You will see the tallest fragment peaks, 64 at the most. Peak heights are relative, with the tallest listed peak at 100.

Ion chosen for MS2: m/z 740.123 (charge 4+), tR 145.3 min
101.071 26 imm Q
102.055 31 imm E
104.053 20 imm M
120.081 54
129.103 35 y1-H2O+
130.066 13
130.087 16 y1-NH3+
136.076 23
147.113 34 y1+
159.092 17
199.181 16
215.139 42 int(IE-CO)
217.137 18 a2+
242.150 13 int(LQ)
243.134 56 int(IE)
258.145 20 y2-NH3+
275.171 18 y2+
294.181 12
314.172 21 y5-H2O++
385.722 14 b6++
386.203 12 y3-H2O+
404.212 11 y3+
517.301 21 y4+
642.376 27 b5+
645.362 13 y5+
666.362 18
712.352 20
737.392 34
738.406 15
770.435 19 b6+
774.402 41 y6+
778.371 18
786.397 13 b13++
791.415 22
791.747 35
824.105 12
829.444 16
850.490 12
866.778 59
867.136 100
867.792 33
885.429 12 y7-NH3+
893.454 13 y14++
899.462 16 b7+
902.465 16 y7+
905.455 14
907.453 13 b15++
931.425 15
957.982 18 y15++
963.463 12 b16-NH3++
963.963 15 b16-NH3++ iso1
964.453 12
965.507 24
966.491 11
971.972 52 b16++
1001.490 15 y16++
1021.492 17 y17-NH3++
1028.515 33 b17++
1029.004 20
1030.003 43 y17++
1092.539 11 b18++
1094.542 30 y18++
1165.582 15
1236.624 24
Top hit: MLRLQQEGSENERIEELQEQLEQK
Chance of being right: 0.99
Close rivals: -
Molecular formula: C122H205N37O46S
Share of listed intensity explained: 56%
Bond coverage: 16 of 23
Source protein: Protein Hook homolog 1 (HOOK1, Q9UJC3)
Residues whose order the peaks leave open: M1-Q5, N11-R13, I14-E15

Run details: The biological material was derived from Homo sapiens. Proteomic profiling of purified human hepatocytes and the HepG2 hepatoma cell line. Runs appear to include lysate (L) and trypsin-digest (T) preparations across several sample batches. Conditions of this sample: method: Q Exactive, LC-MS/MS. Peptides were produced with trypsin as the protease. Fragmentation was carried out by HCD.